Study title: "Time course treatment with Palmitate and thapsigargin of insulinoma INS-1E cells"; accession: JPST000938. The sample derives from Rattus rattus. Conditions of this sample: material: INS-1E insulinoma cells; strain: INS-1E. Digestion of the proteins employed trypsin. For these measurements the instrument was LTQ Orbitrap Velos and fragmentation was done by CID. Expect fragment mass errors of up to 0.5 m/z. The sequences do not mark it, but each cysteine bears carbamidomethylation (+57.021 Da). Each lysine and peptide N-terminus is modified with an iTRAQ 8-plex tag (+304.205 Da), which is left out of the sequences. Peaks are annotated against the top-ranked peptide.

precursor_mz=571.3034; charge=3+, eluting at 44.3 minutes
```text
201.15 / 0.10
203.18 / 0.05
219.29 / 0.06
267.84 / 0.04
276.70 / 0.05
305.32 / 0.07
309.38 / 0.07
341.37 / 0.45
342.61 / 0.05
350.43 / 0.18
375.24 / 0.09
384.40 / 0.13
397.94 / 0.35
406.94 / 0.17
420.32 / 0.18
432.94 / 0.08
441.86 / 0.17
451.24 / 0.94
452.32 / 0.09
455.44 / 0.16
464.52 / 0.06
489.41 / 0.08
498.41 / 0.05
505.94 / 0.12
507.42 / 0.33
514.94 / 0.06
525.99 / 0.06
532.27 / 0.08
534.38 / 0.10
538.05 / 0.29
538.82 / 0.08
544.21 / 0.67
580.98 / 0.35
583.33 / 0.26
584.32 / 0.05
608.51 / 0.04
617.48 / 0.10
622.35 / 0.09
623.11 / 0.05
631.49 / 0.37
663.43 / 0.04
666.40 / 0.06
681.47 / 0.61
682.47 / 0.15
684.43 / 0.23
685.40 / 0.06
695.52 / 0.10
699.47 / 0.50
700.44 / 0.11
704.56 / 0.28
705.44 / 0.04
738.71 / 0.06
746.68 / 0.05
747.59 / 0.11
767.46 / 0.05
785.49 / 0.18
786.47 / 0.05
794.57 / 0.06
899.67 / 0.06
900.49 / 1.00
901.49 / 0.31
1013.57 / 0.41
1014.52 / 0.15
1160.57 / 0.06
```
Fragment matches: b5 900.49, y3-H2O 681.47, y3 699.47, b6 1013.57, b8²⁺ 631.49, y4-H2O²⁺ 397.94, b7²⁺ 580.98, b6²⁺ 507.42, b5+i 901.49, b2 583.33, b3 684.43, y3²⁺ 350.43, b1 420.32, b4 785.49, b5-H2O²⁺ 441.86, y4²⁺ 406.94, y5-H2O²⁺ 455.44, b6+i 1014.52, b4-H2O²⁺ 384.40, y6-H2O²⁺ 505.94, y3+i 700.44, y2-H2O 534.38, b8-H2O²⁺ 622.35, b3-H2O 666.40, y6²⁺ 514.94, y5²⁺ 464.52, b7 1160.57, y4-H2O 794.57, b3+i 685.40, b6-H2O²⁺ 498.41, b4+i 786.47, b2+i 584.32, y2²⁺ 276.70, b4-H2O 767.46
Candidate: DYTTDLM[+15.9949]TK (99%)
Modifications: oxidation on M7 | Formula: C60[13C]14H122N16[15N]2O25S | Calculated mass: 1710.8960 Da | Intensity explained: 62% | Bonds covered: 8 of 8 | Protein match: Progranulin (Grn, P23785) | Location: 262-270 | Precursor neutral mass: 1710.888 Da | Order not shown by the fragments: none